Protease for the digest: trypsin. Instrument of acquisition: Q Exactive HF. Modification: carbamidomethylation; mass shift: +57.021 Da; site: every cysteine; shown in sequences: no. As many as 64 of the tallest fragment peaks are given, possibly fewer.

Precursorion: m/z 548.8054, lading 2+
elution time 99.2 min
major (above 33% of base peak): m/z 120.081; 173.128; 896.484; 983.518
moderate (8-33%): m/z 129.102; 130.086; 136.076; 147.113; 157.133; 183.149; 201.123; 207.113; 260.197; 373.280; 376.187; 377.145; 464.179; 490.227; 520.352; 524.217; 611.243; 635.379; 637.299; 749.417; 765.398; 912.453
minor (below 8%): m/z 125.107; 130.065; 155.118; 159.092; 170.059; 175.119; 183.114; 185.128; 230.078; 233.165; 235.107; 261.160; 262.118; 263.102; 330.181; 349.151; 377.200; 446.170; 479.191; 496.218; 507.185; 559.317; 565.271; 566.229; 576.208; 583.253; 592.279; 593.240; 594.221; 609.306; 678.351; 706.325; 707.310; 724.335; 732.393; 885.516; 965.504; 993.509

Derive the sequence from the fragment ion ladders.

Converting the precursor at m/z 548.8054 (2+) to neutral mass gives 1095.596 Da.

From a start of water plus a proton (19.018), the y ions read from the C-terminal end:
y1 147.113: +128.095 = K
y2 260.197: +113.084 = L/I
y3 373.280: +113.083 = L/I
y4 520.352: +147.072 = F
y5 635.379: +115.027 = D
y6 749.417: +114.038 = N
y7 896.484: +147.067 = F
y8 983.518: +87.034 = S
MH+ minus the last y ion: 113.09 = L/I

b series from the N-terminal end, starting value H+ (1.007):
b2 201.123: +200.116 = a gap that could be L/I + S, or T + V
b? 724.335: +523.212 = an unassigned stretch
Difference between MH+ less water and the last b ion: 354.26 = an unassigned stretch

Peptide matched to the spectrum: LSFNDFIIK, computed mass 1095.596 Da. Telling L from I takes more than these masses.

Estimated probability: 99%
Assignments:
120.081,imm. F
129.102,y1-H2O
130.086,y1-NH3
147.113,y1
173.128,a2
183.114,b2-H2O
201.123,b2
207.113,internal SF-CO
230.078,internal ND
233.165,internal FI-CO
235.107,internal SF
260.197,y2
261.160,internal FI
262.118,internal FN
263.102,internal DF
330.181,b3-H2O
349.151,internal SFN
373.280,y3
376.187,internal DFI
377.145,internal FND
464.179,internal SFND
490.227,internal NDFI
520.352,y4
524.217,internal FNDF
635.379,y5
706.325,b6-H2O
707.310,b6-NH3
724.335,b6
732.393,y6-NH3
749.417,y6
896.484,y7
965.504,y8-H2O
983.518,y8